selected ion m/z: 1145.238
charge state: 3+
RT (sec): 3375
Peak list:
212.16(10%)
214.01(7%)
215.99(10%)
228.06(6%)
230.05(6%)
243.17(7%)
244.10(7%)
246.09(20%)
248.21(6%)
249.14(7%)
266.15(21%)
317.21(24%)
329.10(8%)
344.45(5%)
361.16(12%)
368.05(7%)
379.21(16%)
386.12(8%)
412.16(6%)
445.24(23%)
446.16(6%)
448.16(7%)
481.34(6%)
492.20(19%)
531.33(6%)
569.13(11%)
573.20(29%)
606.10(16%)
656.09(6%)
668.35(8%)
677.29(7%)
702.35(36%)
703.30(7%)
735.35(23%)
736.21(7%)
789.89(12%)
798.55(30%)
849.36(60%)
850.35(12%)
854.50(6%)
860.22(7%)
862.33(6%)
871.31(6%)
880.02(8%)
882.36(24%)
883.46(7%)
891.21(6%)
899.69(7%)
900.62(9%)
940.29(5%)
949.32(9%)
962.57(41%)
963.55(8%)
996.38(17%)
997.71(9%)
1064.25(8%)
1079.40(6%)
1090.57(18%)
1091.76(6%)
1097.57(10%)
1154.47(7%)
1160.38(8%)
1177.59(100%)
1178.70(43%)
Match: HQLLNEFNTGQANQYGVQTISQLFEQQAAR
How sure: 0.99
Elemental formula: C149H229N45O49
Explained intensity: 72%
Cleavages seen: 20 of 29
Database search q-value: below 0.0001
Protein match: Plipastatin synthase subunit D (ppsD, P94459)
Residues: 2516-2545
Organism: Bacillus subtilis
Precursor neutral mass: 3432.692 Da
Stretches of unproven order: H1-Q2, N5-E6, Q11-A12, N13-Q14, G16-I20, A29-R30
Annotated peaks: y2-H2O = 228.06, y2 = 246.09, b2-NH3 = 249.14, b2 = 266.15, y3 = 317.21, b3-H2O = 361.16, b3 = 379.21, y4 = 445.24, y4 M+1 = 446.16, b4 = 492.20, y5 = 573.20, b12(2+) = 677.29, y6 = 702.35, y6 M+1 = 703.30, b6 = 735.35, b6 M+1 = 736.21, b14(2+) = 798.55, y7 = 849.36, y7 M+1 = 850.35, b15(2+) = 880.02, b7 = 882.36, b7 M+1 = 883.46, y8 = 962.57, y8 M+1 = 963.55, b8 = 996.38, y9 = 1090.57, y9 M+1 = 1091.76, b9 = 1097.57, b10 = 1154.47, y10 = 1177.59, y10 M+1 = 1178.70

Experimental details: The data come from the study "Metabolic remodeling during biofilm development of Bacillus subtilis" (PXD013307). Sample: Bacillus subtilis subsp. subtilis NCIB 3610 = ATCC 6051 = DSM 10. Sample conditions: strain: NCIB 3610; material: pellicle biofilm cells; time: 32 h. The digesting enzyme was trypsin. Fragmentation by HCD. Low-resolution MS/MS; allow 0.5 m/z on fragment masses.